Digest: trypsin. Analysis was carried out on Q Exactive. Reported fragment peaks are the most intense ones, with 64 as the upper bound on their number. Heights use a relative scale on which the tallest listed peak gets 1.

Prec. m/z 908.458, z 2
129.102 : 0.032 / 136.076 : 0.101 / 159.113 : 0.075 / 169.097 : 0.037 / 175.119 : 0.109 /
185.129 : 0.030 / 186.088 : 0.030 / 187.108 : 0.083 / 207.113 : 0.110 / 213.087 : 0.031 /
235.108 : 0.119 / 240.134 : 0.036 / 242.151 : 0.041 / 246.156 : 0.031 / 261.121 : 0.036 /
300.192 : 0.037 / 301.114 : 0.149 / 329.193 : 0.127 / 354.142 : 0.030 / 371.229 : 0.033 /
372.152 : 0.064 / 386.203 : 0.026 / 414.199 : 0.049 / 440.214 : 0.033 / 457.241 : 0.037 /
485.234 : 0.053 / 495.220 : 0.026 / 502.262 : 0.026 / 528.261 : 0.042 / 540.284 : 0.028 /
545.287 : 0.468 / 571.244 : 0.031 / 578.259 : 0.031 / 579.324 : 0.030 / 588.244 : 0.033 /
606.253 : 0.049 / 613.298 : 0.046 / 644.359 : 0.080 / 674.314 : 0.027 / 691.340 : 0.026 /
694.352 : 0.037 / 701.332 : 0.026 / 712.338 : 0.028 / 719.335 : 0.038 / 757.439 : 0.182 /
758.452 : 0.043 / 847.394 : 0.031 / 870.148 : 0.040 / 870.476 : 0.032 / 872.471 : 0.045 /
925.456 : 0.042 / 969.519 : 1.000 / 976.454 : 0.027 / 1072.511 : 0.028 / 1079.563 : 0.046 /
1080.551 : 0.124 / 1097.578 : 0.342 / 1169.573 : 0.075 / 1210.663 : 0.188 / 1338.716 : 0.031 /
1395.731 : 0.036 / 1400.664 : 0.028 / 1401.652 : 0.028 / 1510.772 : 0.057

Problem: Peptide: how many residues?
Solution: 17 residues.

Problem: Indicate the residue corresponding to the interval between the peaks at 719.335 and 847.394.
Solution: Here the gap is 128.059, a match for glutamine (Q) with its residue mass of 128.059.

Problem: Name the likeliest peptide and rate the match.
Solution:
#1 AYAN[+0.9840]GQIQPDLVPMAAR: 99%

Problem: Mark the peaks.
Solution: 136.076 [Y immonium]; 175.119 [y1]; 186.088 [internal GQ]; 207.113 [a2]; 213.087 [internal PD]; 235.108 [b2]; 242.151 [internal QI]; 246.156 [y2]; 301.114 [internal N[+0.9840]GQ]; 372.152 [internal AN[+0.9840]GQ]; 414.199 [internal N[+0.9840]GQI]; 528.261 [y5-NH3]; 540.284 [y10-H2O²⁺]; 545.287 [y5]; 578.259 [a6]; 588.244 [b6-H2O]; 606.253 [b6]; 644.359 [y6]; 691.340 [a7]; 701.332 [b7-H2O]; 719.335 [b7]; 757.439 [y7]; 847.394 [b8]; 872.471 [y8]; 969.519 [y9]; 1079.563 [y10-H2O]; 1080.551 [y10-NH3]; 1097.578 [y10]; 1210.663 [y11]; 1338.716 [y12]; 1395.731 [y13]; 1510.772 [y14]

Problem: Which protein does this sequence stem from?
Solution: Beta-ketoadipyl CoA thiolase with thiolase-like domain (FRAAL2097, Q0RNY9), residues 178 to 194.

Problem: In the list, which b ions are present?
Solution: b2, b6, b7 and b8.

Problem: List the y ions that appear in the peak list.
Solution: y1, y2, y5, y6, y7, y8, y9, y10, y11, y12, y13 and y14.